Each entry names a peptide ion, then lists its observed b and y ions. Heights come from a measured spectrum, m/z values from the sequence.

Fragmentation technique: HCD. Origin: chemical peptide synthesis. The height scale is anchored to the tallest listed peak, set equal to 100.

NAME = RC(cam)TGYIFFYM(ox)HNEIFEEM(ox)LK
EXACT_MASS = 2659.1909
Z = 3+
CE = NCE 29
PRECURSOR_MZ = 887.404
m/z;相対強度;帰属
898.424;100.0;b7
868.371;70.6;b13(2+)
1045.492;70.6;b8
751.356;64.7;b6
924.913;64.7;b14(2+)
1168.555;64.7;y9
147.113;58.8;y1
653.311;52.9;y10(2+)
803.850;52.9;b12(2+)
812.386;47.1;y6
638.271;41.2;b5
1054.513;41.2;y8
523.250;35.3;b8(2+)
536.275;35.3;y4
665.317;35.3;y5
808.360;35.3;y12(2+)
1208.556;35.3;b9
1305.614;35.3;y10
1355.591;35.3;b10
260.197;29.4;y2
998.448;29.4;b15(2+)
1062.969;29.4;b16(2+)
1127.490;29.4;b17(2+)
407.232;23.5;y3
449.716;17.7;b7(2+)

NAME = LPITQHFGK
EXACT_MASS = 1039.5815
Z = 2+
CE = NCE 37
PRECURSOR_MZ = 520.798
m/z;相対強度;帰属
717.368;100.0;y6
830.452;48.0;y7
211.144;45.0;b2
488.262;43.0;y4
464.256;42.0;y8(2+)
351.203;27.0;y3
204.134;23.0;y2
927.505;20.0;y8
147.113;13.0;y1
616.320;8.0;y5
359.188;3.0;y6(2+)
415.730;3.0;y7(2+)
690.393;3.0;b6
324.228;1.0;b3
894.483;1.0;b8

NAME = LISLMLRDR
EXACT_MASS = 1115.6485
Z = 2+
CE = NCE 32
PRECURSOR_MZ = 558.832
m/z;相対強度;帰属
559.331;100.0;y4
175.119;16.0;y1
942.544;10.0;b8
558.332;9.0;b5
445.747;7.0;y7(2+)
890.488;6.0;y7
227.175;5.0;b2
502.289;5.0;y8(2+)
314.207;3.0;b3
290.146;2.0;y2
446.247;2.0;y3
402.231;1.0;y6(2+)
690.372;1.0;y5

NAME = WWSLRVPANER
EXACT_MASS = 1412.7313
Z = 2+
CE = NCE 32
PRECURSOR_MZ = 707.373
m/z;相対強度;帰属
175.119;100.0;y1
586.294;56.0;y5
685.363;53.0;y6
1239.627;53.0;b10
373.166;23.0;b2
729.383;19.0;b5
1110.584;17.0;b9
614.333;15.0;y10(2+)
828.452;14.0;b6
477.778;12.0;y8(2+)
996.541;9.0;b8
521.294;8.0;y9(2+)
460.198;7.0;b3

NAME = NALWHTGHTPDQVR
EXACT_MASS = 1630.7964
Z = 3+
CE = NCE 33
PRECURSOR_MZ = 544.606
m/z;相対強度;帰属
614.326;100.0;y5
574.284;58.0;y10(2+)
667.323;51.0;y11(2+)
186.087;46.0;b2
299.171;34.0;b3
715.373;34.0;y6
402.246;30.0;y3
723.865;30.0;y12(2+)
1010.501;30.0;y9
307.666;24.0;y5(2+)
909.454;23.0;y8
175.119;14.0;y1
505.754;12.0;y9(2+)
517.273;11.0;y4
759.384;9.0;y13(2+)
852.432;9.0;y7
459.222;8.0;b8(2+)
358.190;6.0;y6(2+)
509.746;4.0;b9(2+)
729.350;4.0;b13(2+)
1147.560;4.0;y10
426.720;3.0;y7(2+)
485.251;3.0;b4
917.438;3.0;b8
455.230;2.0;y8(2+)
622.310;2.0;b5
780.379;2.0;b7
274.187;1.0;y2

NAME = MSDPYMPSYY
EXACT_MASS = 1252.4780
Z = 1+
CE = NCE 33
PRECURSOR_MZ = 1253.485
m/z;相対強度;帰属
529.229;100.0;y4
345.145;83.0;y2
594.223;48.0;b5
334.107;29.0;b3
431.159;27.0;b4
725.263;25.0;b6
660.270;20.0;y5
432.177;12.0;y3
182.081;9.0;y1
219.080;3.0;b2
920.386;3.0;y7

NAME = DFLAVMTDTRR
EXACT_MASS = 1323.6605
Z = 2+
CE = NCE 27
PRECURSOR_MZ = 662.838
m/z;相対強度;帰属
605.324;100.0;y10(2+)
376.187;33.3;b3
432.268;33.3;y3
447.224;33.3;b4
175.119;16.7;y1
546.292;16.7;b5

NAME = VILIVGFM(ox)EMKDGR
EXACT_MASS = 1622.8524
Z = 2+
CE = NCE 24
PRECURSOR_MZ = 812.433
m/z;相対強度;帰属
1086.471;100.0;y9
326.244;84.0;b3
706.357;73.0;y12(2+)
1185.539;69.0;y10
232.140;62.0;y2
439.328;49.0;b4
649.815;38.0;y11(2+)
213.160;19.0;b2
538.396;18.0;b5
882.381;17.0;y7
1298.623;17.0;y11
1029.449;15.0;y8
593.273;12.0;y10(2+)
1392.727;12.0;b12
543.739;11.0;y9(2+)
175.119;10.0;y1

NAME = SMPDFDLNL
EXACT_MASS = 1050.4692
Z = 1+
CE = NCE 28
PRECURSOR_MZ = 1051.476
m/z;相対強度;帰属
833.404;100.0;y7
806.339;12.0;b7
578.228;7.0;b5
693.255;7.0;b6
219.080;6.0;b2
246.145;6.0;y2
621.324;4.0;y5
920.382;4.0;b8
359.229;3.0;y3

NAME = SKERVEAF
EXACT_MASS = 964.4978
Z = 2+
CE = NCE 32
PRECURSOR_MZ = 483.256
m/z;相対強度;帰属
750.378;100.0;y6
166.086;74.0;y1
729.389;51.0;b6
800.426;45.0;b7
400.717;28.0;b7(2+)
237.123;26.0;y2
439.740;22.0;y7(2+)
621.336;20.0;y5
365.198;19.0;b6(2+)
216.134;13.0;b2
501.278;11.0;b4
345.177;5.0;b3
600.346;5.0;b5
251.143;4.0;b4(2+)

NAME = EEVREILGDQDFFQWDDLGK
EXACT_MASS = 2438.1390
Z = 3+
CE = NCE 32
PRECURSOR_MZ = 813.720
m/z;相対強度;帰属
733.352;100.0;y6
869.473;77.0;b7
1008.479;74.0;y8
1284.607;59.0;b11
861.410;52.0;y7
204.134;51.0;y2
756.389;50.0;b6
1041.521;47.0;b9
547.272;45.0;y5
317.218;34.0;y3
432.245;29.0;y4
643.305;22.0;b5
926.494;22.0;b8
1155.547;22.0;y9
1270.574;18.0;y10
1431.675;18.0;b12
147.113;12.0;y1
642.807;12.0;b11(2+)
259.092;9.0;b2
1169.580;9.0;b10
514.262;8.0;b4
716.341;6.0;b12(2+)
1578.743;6.0;b13
504.743;5.0;y8(2+)
431.209;3.0;y7(2+)
1570.681;3.0;y13
378.698;2.0;b6(2+)
521.264;2.0;b9(2+)
578.277;2.0;y9(2+)
585.293;2.0;b10(2+)
1706.802;2.0;b14
435.240;1.0;b7(2+)
946.944;1.0;b15(2+)

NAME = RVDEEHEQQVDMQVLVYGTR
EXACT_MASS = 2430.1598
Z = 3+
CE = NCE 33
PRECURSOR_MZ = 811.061
m/z;相対強度;帰属
576.257;100.0;b9(2+)
683.305;80.8;b11(2+)
1181.598;61.5;y10
512.228;53.9;b8(2+)
708.404;53.9;y6
448.199;50.0;b7(2+)
812.855;38.5;b13(2+)
383.678;34.6;b6(2+)
496.251;34.6;y4
807.472;34.6;y7
935.531;34.6;y8
1066.571;34.6;y9
629.289;30.8;b5
766.348;30.8;b6
895.390;26.9;b7
1280.667;26.9;y11
175.119;23.1;y1
371.204;23.1;b3
625.792;23.1;b10(2+)
748.825;19.2;b12(2+)
500.246;15.4;b4
862.389;7.7;b14(2+)
1023.449;7.7;b8
1365.603;7.7;b11
1408.725;7.7;y12
333.188;3.8;y3